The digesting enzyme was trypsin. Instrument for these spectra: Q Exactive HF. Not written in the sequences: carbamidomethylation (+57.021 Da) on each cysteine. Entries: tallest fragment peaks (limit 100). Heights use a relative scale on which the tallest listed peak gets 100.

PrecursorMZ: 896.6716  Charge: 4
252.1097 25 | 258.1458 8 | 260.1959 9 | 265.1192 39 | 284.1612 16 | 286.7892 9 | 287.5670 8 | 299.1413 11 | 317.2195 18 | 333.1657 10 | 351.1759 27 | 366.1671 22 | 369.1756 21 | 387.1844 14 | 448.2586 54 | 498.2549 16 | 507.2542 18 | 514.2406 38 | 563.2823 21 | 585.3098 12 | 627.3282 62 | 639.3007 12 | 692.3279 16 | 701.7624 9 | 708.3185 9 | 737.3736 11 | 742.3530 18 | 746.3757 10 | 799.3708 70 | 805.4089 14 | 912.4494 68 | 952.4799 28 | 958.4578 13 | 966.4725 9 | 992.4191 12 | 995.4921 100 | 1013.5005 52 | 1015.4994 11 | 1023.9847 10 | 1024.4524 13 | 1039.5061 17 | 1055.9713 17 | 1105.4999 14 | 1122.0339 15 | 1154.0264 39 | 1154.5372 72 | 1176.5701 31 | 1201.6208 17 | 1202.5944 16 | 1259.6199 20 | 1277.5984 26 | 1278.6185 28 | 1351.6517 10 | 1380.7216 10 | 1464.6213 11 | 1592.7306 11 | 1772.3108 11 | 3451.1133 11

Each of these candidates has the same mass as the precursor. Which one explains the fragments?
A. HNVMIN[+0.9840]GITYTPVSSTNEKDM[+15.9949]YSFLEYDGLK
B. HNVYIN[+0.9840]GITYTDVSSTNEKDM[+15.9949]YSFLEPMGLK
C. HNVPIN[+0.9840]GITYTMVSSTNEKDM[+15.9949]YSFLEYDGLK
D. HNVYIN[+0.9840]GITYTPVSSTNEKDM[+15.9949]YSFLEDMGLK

It's D: HNVYIN[+0.9840]GITYTPVSSTNEKDM[+15.9949]YSFLEDMGLK. b and y ions matched: 4 for A, 16 for B, 4 for C and 27 for D.

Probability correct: 99%
Ion assignments: b2 (252.1097) | internal-EK (258.1458) | y2 (260.1959) | internal-TY (265.1192) | internal-PVS (284.1612) | y3 (317.2195) | b3-H2O (333.1657) | b3 (351.1759) | internal-TYT (366.1671) | internal-N[+0.9840]GIT (387.1844) | y4 (448.2586) | b9-H2O++ (498.2549) | b9++ (507.2542) | b4 (514.2406) | y5 (563.2823) | b5 (627.3282) | b11++ (639.3007) | y6 (692.3279) | b13++ (737.3736) | b6 (742.3530) | b7 (799.3708) | y7 (805.4089) | b8 (912.4494) | y8 (952.4799) | b9-H2O (995.4921) | b9 (1013.5005) | y9 (1039.5061) | y18++ (1055.9713) | y19++ (1105.4999) | y20-CH4SO++ (1122.0339) | y20++ (1154.0264) | y20++ iso1 (1154.5372) | b10 (1176.5701) | y10 (1202.5944) | b11-H2O (1259.6199) | b11 (1277.5984) | y12 (1464.6213) | y13 (1592.7306)